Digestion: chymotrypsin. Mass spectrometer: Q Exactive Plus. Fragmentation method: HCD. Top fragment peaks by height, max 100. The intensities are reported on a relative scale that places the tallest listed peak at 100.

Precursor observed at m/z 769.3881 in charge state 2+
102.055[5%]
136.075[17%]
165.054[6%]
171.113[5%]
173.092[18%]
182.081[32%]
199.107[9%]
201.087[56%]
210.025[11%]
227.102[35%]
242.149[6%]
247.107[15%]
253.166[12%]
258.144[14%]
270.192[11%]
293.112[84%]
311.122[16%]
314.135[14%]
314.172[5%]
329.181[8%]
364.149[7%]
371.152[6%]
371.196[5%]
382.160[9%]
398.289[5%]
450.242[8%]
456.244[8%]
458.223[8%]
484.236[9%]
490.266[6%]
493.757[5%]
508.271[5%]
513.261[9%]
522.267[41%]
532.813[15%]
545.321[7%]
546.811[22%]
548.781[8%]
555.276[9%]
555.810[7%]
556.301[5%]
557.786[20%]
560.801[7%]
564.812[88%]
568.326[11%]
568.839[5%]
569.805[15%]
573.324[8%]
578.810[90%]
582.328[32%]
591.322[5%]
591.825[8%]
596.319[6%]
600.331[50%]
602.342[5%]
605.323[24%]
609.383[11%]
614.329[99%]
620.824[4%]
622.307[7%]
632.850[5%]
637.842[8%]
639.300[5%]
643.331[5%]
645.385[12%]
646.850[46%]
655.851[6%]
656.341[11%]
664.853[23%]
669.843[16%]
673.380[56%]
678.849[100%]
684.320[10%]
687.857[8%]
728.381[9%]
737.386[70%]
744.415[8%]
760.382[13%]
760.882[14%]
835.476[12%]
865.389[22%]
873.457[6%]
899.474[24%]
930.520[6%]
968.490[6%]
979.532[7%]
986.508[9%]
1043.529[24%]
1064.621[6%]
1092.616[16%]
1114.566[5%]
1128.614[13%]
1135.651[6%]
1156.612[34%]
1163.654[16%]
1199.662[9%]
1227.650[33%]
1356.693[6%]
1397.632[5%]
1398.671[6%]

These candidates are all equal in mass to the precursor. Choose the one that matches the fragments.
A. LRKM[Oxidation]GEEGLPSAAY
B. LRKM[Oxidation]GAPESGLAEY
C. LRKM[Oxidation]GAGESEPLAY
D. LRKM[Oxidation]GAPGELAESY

(B)
How many b and y ions match? 8 for A, 22 for B, 10 for C and 9 for D.

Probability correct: 99%
Labelled peaks:
m/z 102.055: Imm-E
m/z 136.075: Imm-Y
m/z 171.113: internal GL
m/z 173.092: internal AE-CO
m/z 182.081: y1
m/z 199.107: internal PE-CO
m/z 201.087: internal AE
m/z 227.102: internal PE
m/z 242.149: internal GLA
m/z 253.166: b2-NH3
m/z 258.144: internal SGL
m/z 270.192: b2
m/z 293.112: y2-H2O
m/z 311.122: y2
m/z 314.135: internal PES
m/z 314.172: internal LAE
m/z 329.181: internal SGLA
m/z 364.149: y3-H2O
m/z 371.152: internal PESG
m/z 382.160: y3
m/z 398.289: b3
m/z 450.242: b8^2
m/z 484.236: internal PESGL
m/z 493.757: b9^2
m/z 513.261: b10-H2O^2
m/z 522.267: b10^2
m/z 545.321: b4
m/z 555.276: internal PESGLA
m/z 569.805: b11-H2O^2
m/z 578.810: b11^2
m/z 602.342: b5
m/z 605.323: b12-H2O^2
m/z 609.383: b6-CH4SO
m/z 614.329: b12^2
m/z 639.300: y6
m/z 645.385: a6
m/z 669.843: b13-H2O^2
m/z 673.380: b6
m/z 678.849: b13^2
m/z 737.386: prec-CH4SO^2
m/z 760.382: prec-H2O^2
m/z 760.882: prec-H2O^2 M+1
m/z 835.476: b8-CH4SO
m/z 865.389: y8
m/z 899.474: b8
m/z 968.490: b9-H2O
m/z 979.532: b10-CH4SO
m/z 986.508: b9
m/z 1043.529: b10
m/z 1092.616: b11-CH4SO
m/z 1128.614: a11
m/z 1156.612: b11
m/z 1163.654: b12-CH4SO
m/z 1199.662: a12
m/z 1227.650: b12
m/z 1356.693: b13